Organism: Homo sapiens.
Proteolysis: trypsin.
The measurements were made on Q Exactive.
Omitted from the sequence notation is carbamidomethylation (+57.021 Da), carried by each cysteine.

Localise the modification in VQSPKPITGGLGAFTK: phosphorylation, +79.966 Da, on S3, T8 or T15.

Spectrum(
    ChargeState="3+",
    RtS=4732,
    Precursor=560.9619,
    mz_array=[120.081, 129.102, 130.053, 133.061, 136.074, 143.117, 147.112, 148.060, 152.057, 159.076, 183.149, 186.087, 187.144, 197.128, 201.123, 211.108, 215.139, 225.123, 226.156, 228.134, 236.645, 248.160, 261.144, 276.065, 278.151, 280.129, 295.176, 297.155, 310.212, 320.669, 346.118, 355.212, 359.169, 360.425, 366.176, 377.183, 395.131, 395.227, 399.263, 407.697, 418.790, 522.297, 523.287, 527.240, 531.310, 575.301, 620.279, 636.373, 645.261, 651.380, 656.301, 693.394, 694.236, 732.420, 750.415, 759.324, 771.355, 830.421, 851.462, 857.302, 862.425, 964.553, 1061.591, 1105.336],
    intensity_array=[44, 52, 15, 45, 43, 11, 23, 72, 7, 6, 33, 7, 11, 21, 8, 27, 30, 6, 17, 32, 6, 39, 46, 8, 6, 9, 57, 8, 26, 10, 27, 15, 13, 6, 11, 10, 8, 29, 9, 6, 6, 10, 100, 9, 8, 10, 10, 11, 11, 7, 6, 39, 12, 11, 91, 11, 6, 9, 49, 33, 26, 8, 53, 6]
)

Evidence: b6++ at 359.169, y9 at 851.462 and y11 at 1061.591. Fits S3. Does not fit T8. S3, not T15, is consistent with y7 at 693.394, y8 at 750.415 and y9 at 851.462. The residue carrying it is S3: VQS[+79.9663]PKPITGGLGAFTK.

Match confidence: 99%
Explained peaks:
147.11 → y1 +K
248.16 → y2 +T
395.23 → y3 +F
523.29 → y5 +GA
636.37 → y6 +L
693.39 → y7 +G
750.42 → y8 +G
851.46 → y9 +T
964.55 → y10 +I
1061.59 → y11 +P
531.31 → y11++
228.13 → b2 +VQ
395.13 → b3 +S[+79.9663]
620.28 → b5 +PK
359.17 → b6++ +P
830.42 → b7 +I
129.10 → y1-H2O
225.12 → y4-NH3++
211.11 → b2-NH3
297.16 → b3-H3PO4
522.30 → b5-H3PO4
159.08 → int TG
187.14 → int IT-CO
197.13 → int IT-H2O
215.14 → int IT
226.16 → int PK
377.18 → int GAFT
120.08 → Imm-F